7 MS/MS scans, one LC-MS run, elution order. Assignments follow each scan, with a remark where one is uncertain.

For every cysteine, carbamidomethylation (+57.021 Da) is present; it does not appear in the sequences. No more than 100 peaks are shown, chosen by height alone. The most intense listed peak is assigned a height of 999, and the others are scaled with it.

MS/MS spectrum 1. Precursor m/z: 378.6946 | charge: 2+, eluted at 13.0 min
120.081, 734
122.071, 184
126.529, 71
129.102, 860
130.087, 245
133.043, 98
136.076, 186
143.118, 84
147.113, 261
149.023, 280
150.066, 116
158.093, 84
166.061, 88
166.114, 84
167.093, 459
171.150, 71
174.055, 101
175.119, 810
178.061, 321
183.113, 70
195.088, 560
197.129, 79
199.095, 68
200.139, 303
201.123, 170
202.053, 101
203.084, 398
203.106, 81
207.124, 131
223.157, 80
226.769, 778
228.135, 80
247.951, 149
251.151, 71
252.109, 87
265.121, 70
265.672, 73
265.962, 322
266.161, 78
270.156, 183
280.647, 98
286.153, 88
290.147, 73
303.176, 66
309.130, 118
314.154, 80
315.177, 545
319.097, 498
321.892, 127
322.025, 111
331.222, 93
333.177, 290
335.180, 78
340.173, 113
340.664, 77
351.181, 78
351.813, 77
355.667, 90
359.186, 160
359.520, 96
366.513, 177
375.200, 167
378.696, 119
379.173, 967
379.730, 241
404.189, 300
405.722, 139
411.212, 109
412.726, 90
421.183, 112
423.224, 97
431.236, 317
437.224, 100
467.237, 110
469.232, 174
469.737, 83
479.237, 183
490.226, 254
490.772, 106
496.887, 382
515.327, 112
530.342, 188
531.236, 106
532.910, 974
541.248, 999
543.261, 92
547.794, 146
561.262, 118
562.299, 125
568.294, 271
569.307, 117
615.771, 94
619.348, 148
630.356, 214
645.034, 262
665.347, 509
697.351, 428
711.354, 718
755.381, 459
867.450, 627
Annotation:
147.113 y1 +K
335.180 y3 +GM
562.299 y5 +NL
195.088 b2 +GH
309.130 b3 +N
479.237 b5 +LG
129.102 y1-H2O
130.087 y1-NH3
431.236 y4-NH3
167.093 a2
378.696 parent^2
Top candidate: GHNLGMK (toss-up)

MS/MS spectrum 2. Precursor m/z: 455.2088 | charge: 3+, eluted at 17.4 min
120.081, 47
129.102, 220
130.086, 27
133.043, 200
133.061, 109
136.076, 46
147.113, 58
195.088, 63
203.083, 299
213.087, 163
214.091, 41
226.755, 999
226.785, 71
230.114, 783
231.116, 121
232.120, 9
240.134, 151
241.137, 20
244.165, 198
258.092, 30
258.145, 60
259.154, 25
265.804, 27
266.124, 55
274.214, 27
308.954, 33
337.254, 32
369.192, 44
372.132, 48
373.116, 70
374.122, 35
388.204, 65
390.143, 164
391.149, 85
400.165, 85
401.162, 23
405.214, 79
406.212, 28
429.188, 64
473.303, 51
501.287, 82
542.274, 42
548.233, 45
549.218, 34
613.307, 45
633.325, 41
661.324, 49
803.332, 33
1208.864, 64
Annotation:
147.113 y1 +K
244.165 y2 +P
195.088 b2 +GH
266.124 b3 +A
429.188 b4 +Y
542.274 b5 +I
613.307 b6 +A
129.102 y1-H2O
130.086 y1-NH3
133.043 imm C(cam)
136.076 imm Y
Top candidate: GHAYIATMCDPK (very likely)

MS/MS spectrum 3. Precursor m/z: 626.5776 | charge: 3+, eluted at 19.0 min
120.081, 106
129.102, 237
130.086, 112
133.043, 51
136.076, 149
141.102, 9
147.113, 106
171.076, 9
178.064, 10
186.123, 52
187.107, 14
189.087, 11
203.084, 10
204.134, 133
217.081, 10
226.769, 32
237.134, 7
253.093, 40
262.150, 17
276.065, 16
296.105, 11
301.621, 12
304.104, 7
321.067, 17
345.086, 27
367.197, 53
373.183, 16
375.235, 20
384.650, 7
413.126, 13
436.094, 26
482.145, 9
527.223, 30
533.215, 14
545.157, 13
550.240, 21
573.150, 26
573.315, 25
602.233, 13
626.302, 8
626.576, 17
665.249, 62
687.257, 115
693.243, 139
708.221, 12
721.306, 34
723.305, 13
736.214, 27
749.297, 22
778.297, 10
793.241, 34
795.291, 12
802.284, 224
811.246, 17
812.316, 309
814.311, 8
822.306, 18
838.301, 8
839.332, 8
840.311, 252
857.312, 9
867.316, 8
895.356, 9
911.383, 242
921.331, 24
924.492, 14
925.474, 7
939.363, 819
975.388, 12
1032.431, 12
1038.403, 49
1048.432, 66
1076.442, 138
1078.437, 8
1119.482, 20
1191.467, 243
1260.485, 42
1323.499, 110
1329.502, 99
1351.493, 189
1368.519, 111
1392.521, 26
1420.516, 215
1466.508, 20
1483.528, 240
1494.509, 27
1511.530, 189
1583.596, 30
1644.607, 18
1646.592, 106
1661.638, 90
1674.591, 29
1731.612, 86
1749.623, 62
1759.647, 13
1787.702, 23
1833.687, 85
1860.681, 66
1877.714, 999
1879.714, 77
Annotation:
147.113 y1 +K
204.134 y2 +G
367.197 y3 +Y
527.223 y4 +C
687.257 y5 +C
802.284 y6 +D
1038.403 y8 +VH
1661.638 y12
217.081 b2 +TD
373.183 b3 +R
533.215 b4 +C
693.243 b5 +C
840.311 b6 +F
1076.442 b8 +VH
1191.467 b9 +D
1351.493 b10 +C
1511.530 b11 +C
1674.591 b12 +Y
1731.612 b13 +G
129.102 y1-H2O
130.086 y1-NH3
186.123 y2-H2O
187.107 y2-NH3
921.331 y7-H2O
1644.607 y12-NH3
1759.647 y13-NH3
822.306 b6-H2O
1494.509 b11-NH3
189.087 a2
665.249 a5
812.316 a6
1323.499 a10
1483.528 a11
1646.592 a12
626.576 parent^3
939.363 parent^2
1877.714 parent
237.134 int VH
253.093 int HD
276.065 int DC
321.067 int CC
413.126 int HDC
436.094 int DCC
573.150 int HDCC
120.081 imm F
133.043 imm C(cam)
136.076 imm Y
Top candidate: TDRCCFVHDCCYGK (near certain)

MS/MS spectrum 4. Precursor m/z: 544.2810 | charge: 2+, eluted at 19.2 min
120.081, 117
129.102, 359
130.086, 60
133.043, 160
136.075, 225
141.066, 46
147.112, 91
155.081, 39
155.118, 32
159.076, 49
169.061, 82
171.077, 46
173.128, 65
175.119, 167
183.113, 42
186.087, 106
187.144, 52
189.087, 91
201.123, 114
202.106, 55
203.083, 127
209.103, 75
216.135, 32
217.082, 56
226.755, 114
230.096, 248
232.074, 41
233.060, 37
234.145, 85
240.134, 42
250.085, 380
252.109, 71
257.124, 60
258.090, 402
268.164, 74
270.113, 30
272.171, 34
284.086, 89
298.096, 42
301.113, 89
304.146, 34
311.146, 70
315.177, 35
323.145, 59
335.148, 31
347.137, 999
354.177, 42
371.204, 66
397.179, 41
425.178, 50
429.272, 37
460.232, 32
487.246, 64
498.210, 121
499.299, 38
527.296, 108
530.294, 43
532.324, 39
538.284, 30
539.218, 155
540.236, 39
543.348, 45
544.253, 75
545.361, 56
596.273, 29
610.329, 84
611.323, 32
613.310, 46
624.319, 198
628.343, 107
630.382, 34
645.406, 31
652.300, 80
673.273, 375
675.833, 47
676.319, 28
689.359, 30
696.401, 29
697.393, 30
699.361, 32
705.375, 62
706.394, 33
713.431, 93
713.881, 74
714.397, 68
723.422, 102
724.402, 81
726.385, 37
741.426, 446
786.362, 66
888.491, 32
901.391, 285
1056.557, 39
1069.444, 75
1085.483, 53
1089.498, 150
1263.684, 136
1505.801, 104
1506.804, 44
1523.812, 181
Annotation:
250.085 y2 +CA
347.137 y3 +P
371.204 b3 +KQN
527.296 b5 +GV
628.343 b6 +T
741.426 b7 +I
232.074 y2-H2O
699.361 y7-H2O
240.134 b2-NH3
354.177 b3-NH3
610.329 b6-H2O
611.323 b6-NH3
723.422 b7-H2O
724.402 b7-NH3
499.299 a5
713.431 a7
133.043 imm C(cam)
Top candidate: KQNGVTIPCA (near certain)

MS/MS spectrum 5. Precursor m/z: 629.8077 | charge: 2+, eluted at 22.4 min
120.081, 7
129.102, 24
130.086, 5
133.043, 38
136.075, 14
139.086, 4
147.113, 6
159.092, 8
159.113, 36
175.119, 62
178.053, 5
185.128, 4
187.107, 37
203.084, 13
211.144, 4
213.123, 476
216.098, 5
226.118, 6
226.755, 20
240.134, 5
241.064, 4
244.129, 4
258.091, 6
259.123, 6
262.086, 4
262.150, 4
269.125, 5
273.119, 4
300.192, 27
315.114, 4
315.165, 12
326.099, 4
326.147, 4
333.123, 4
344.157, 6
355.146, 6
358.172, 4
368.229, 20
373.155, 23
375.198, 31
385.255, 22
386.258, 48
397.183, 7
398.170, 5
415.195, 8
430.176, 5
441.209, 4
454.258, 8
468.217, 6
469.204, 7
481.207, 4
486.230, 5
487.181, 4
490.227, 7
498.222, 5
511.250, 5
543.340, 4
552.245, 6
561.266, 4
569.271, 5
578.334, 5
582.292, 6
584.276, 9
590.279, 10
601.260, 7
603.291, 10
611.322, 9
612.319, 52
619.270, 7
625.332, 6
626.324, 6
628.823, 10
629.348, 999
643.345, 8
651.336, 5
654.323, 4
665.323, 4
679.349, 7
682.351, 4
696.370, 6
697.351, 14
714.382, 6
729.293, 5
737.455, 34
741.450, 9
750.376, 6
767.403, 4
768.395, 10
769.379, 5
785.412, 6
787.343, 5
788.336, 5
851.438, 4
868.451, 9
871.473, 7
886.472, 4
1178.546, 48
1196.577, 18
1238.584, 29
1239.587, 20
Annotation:
213.123 y2 +PP
373.155 y3 +C
187.107 b2 +SV
300.192 b3 +I
643.345 b7
714.382 b8 +A
785.412 b9 +A
886.472 b10 +T
355.146 y3-H2O
625.332 b7-H2O
626.324 b7-NH3
696.370 b8-H2O
697.351 b8-NH3
767.403 b9-H2O
768.395 b9-NH3
868.451 b10-H2O
159.113 a2
185.128 int IA
216.098 int NT
226.118 int TAA-H2O
244.129 int TAA
258.091 int CP
262.086 int TC
273.119 int GNT
315.114 int ATC-H2O
333.123 int ATC
344.157 int AGNT
358.172 int NTAA
430.176 int ATCP
133.043 imm C(cam)
Top candidate: SVIAGNTAATCPP (near certain)

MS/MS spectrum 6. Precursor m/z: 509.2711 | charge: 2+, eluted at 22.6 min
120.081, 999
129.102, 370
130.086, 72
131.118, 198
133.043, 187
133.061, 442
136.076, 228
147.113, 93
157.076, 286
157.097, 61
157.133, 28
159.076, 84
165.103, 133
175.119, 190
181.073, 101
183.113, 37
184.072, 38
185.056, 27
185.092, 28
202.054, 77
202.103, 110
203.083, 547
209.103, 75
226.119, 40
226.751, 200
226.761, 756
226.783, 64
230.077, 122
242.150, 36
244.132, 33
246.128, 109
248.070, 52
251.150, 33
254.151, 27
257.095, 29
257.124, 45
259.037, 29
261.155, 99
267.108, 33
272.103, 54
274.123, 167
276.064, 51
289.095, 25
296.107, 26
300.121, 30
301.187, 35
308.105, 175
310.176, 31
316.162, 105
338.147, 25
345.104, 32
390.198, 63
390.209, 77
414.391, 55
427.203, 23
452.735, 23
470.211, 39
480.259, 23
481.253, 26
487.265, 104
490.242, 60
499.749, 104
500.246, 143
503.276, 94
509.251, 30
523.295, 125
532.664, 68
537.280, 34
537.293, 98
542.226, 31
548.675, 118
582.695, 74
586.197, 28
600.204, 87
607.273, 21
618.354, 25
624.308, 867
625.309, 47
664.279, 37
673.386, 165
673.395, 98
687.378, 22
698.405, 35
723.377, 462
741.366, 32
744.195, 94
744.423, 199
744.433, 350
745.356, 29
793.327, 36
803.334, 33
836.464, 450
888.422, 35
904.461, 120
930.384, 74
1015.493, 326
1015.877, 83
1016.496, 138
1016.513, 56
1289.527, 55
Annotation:
147.113 y1 +K
261.155 y3 +GG
390.198 y4 +E
503.276 y5 +L
673.386 y7 +GI
744.423 y8 +A
904.461 y9 +C
452.735 y9^2
274.123 b2 +LC
129.102 y1-H2O
130.086 y1-NH3
244.132 y3-NH3
246.128 a2
133.043 imm C(cam)
Top candidate: LCAGILEGGK (very likely)

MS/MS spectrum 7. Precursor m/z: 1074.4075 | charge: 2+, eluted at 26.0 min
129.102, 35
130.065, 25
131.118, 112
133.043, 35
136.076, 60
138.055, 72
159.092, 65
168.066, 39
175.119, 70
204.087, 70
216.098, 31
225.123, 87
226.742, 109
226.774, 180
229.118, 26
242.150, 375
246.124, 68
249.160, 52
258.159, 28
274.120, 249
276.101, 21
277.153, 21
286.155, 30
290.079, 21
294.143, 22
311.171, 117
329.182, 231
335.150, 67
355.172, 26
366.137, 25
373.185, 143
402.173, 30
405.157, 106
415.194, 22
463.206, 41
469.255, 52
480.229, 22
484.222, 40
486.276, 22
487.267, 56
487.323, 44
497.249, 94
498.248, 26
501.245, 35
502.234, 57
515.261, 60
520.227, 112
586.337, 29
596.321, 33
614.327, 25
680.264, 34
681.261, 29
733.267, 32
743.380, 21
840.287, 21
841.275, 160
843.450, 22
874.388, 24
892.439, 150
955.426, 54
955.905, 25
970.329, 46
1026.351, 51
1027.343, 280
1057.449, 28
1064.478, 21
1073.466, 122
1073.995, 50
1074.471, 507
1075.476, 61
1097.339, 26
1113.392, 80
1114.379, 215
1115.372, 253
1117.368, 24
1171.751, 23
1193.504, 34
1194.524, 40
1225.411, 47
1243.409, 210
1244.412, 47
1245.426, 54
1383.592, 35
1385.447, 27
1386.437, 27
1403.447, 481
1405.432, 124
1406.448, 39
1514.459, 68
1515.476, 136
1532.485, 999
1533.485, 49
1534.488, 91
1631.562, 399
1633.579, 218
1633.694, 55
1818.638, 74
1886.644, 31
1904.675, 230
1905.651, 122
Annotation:
175.119 y1 +R
335.150 y2 +C
841.275 y6
970.329 y7 +E
1027.343 y8 +G
1114.379 y9 +S
1243.409 y10 +E
1403.447 y11 +C
1532.485 y12 +E
1631.562 y13 +V
1904.675 y15 +SW
242.150 b2 +LQ
329.182 b3 +S
515.261 b4 +W
614.327 b5 +V
743.380 b6 +E
1097.339 y9-NH3
1225.411 y10-H2O
1385.447 y11-H2O
1386.437 y11-NH3
1514.459 y12-H2O
1515.476 y12-NH3
1886.644 y15-H2O
225.123 b2-NH3
311.171 b3-H2O
497.249 b4-H2O
596.321 b5-H2O
487.267 a4
586.337 a5
216.098 int QS
229.118 int VE
246.124 int SW-CO
258.159 int WV-CO
274.120 int SW
286.155 int WV
290.079 int EC
373.185 int SWV
501.245 int QSWV
133.043 imm C(cam)
159.092 imm W
498.248 b4-H2O M+1
1115.372 y9 M+1
1244.412 y10 M+1
1245.426 y10 M+2
1533.485 y12 M+1
1534.488 y12 M+2
Top candidate: LQSWVECESGECCGQ[+0.9840]CR via the M+2 peak (very likely)

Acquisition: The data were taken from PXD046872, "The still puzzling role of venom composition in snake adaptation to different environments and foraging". Venoms from five sympatric pit viper species (Bothrocophias hyoprora, Bothrops taeniatus, Bothrops bilineatus smaragdinus, Bothrops brazili, Bothrops atrox) collected in the wild in the Amazon rainforest were compared. The aim was to see whether venom composition relates to arboreal versus terrestrial habitat or to species dispersal. Venom gland transcriptomes served as the database for shotgun proteomics of venoms pooled per species, each injected three times. Enzyme: trypsin. The instrument in this experiment was Orbitrap Exploris 480.